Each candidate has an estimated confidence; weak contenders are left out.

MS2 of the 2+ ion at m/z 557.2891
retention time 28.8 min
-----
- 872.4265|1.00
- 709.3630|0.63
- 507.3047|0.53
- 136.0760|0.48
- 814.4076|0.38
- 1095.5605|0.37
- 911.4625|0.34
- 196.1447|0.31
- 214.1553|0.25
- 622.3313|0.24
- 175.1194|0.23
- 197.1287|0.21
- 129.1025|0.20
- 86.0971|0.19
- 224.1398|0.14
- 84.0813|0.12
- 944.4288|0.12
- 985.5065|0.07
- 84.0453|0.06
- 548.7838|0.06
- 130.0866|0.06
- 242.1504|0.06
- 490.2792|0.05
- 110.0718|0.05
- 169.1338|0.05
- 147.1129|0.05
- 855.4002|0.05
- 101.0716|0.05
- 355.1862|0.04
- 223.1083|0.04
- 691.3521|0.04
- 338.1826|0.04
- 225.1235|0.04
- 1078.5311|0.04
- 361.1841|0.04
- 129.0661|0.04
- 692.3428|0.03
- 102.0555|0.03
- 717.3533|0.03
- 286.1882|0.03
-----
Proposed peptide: QLYSDGFKR (99%)
Formula: C50H76N14O15
Theoretical neutral mass: 1112.5615 Da
Mass error: +2.0 ppm
Cleavages seen: 6 of 8
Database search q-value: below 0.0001
From protein: Aspartyl/glutamyl-tRNA(Asn/Gln) amidotransferase subunit B (gatB, A0A0B7GYJ2)
Protein positions: 255-263
Order taken from the database: G6-K8
Peaks accounted for:
m/z 872.4265: y(7)
m/z 709.3630: y(6)
m/z 507.3047: y(4)
m/z 136.0760: immonium Y
m/z 214.1553: a(2)
m/z 622.3313: y(5)
m/z 175.1194: y(1)
m/z 86.0971: immonium L/I
m/z 224.1398: b(2)-H2O
m/z 84.0813: immonium K-NH3
m/z 985.5065: y(8)
m/z 84.0453: immonium Q-NH3
m/z 242.1504: b(2)
m/z 490.2792: y(4)-NH3
m/z 855.4002: y(7)-NH3
m/z 101.0716: a(1)
m/z 355.1862: y(6)^2
m/z 691.3521: y(6)-H2O
m/z 225.1235: b(2)-NH3
m/z 692.3428: y(6)-NH3
m/z 286.1882: y(2)-NH3

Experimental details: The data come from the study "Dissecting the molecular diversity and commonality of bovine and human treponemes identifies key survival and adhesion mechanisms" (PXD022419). Conditions of this sample: organism: Treponema phagedenis; material: cell pellet. The proteins underwent trypsin digestion. Spectra from Q Exactive.